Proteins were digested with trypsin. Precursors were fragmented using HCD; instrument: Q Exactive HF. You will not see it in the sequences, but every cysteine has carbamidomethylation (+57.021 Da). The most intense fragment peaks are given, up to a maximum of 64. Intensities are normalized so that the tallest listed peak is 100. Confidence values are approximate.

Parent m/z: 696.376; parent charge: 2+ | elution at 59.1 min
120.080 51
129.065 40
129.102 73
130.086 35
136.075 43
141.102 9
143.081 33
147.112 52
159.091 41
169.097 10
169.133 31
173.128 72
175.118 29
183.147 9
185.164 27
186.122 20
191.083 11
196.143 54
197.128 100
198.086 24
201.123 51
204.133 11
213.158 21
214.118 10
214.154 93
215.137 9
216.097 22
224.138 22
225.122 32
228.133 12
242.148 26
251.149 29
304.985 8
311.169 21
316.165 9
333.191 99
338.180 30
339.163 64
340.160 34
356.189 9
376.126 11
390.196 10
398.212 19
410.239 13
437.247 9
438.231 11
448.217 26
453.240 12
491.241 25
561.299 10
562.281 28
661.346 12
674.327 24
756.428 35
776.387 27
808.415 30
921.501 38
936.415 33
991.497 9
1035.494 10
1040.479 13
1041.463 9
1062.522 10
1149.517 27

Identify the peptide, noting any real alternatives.
AAQSIIFVATGEGK - near certain

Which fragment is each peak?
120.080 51 immonium F
129.065 40 unassigned
129.102 73 y1-H2O
130.086 35 y1-NH3
136.075 43 unassigned
141.102 9 unassigned
143.081 33 b2
147.112 52 y1
159.091 41 unassigned
169.097 10 unassigned
169.133 31 unassigned
173.128 72 unassigned
175.118 29 unassigned
183.147 9 unassigned
185.164 27 unassigned
186.122 20 y2-H2O
191.083 11 unassigned
196.143 54 unassigned
197.128 100 unassigned
198.086 24 unassigned
201.123 51 unassigned
204.133 11 y2
213.158 21 unassigned
214.118 10 unassigned
214.154 93 unassigned
215.137 9 unassigned
216.097 22 unassigned
224.138 22 unassigned
225.122 32 unassigned
228.133 12 unassigned
242.148 26 unassigned
251.149 29 unassigned
304.985 8 unassigned
311.169 21 unassigned
316.165 9 unassigned
333.191 99 unassigned
338.180 30 unassigned
339.163 64 unassigned
340.160 34 b4-H2O
356.189 9 unassigned
376.126 11 unassigned
390.196 10 y4
398.212 19 unassigned
410.239 13 unassigned
437.247 9 unassigned
438.231 11 unassigned
448.217 26 unassigned
453.240 12 b5-H2O
491.241 25 y5
561.299 10 unassigned
562.281 28 y6
661.346 12 y7
674.327 24 unassigned
756.428 35 unassigned
776.387 27 unassigned
808.415 30 y8
921.501 38 y9
936.415 33 unassigned
991.497 9 unassigned
1035.494 10 unassigned
1040.479 13 unassigned
1041.463 9 unassigned
1062.522 10 unassigned
1149.517 27 unassigned

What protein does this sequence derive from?
6-phosphogluconolactonase (Pgls, Q9CQ60), residues 195 to 208.

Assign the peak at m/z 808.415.
m/z 808.415 is assigned as y8, that is, the last 8 residues (FVATGEGK), charge 1+.

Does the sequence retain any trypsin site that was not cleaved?
There are none.

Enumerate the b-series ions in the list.
b2.